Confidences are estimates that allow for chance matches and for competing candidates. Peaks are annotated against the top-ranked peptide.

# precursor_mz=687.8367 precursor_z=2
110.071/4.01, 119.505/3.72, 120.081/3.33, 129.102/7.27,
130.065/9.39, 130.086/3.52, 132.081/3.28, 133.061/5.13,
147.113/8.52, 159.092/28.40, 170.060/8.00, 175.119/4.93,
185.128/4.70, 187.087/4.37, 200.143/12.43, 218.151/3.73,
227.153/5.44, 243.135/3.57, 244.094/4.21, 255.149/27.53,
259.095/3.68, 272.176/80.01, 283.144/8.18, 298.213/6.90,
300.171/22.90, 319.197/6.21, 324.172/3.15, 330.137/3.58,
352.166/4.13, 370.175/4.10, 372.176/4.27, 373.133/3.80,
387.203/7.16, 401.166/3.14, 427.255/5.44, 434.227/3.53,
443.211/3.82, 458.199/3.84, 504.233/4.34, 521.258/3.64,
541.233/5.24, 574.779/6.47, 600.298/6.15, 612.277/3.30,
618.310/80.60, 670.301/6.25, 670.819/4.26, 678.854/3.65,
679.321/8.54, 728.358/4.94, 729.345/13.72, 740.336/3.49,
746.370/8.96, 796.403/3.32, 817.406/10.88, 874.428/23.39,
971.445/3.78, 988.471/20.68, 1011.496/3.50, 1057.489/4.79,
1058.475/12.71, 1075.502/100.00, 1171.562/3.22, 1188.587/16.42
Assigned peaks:
147.113  y1
218.151  y2
319.197  y3
434.227  y4
521.258  y5
618.310  y6
746.370  y7
817.406  y8
874.428  y9
988.471  y10
1075.502  y11
1188.587  y12
300.171  b2
387.203  b3
129.102  y1-H2O
130.086  y1-NH3
504.233  y5-NH3
600.298  y6-H2O
728.358  y7-H2O
729.345  y7-NH3
971.445  y10-NH3
1057.489  y11-H2O
1058.475  y11-NH3
1171.562  y12-NH3
612.277  b6-NH3
740.336  b7-NH3
272.176  a2
679.321  p-NH3++
401.166  internal-PSDT
159.092  Imm-W
Putative IDs: {"WLSNGAQPSDTAK": 0.99}
Elemental formula: C59H91N17O21
Intensity explained: 73%
Bonds covered: 12 of 12
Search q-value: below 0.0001
Residues whose order the peaks leave open: none

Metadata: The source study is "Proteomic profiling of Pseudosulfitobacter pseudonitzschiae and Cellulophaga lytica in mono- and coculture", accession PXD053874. Species in the dataset: Cellulophaga lytica and Pseudosulfitobacter pseudonitzschiae. Sample conditions: material: cells from agar colonies; medium: RMAR agar (1.2% agar). Digestion enzyme: trypsin. Mass spectrometer: Orbitrap Exploris 480. Fragmentation method: HCD.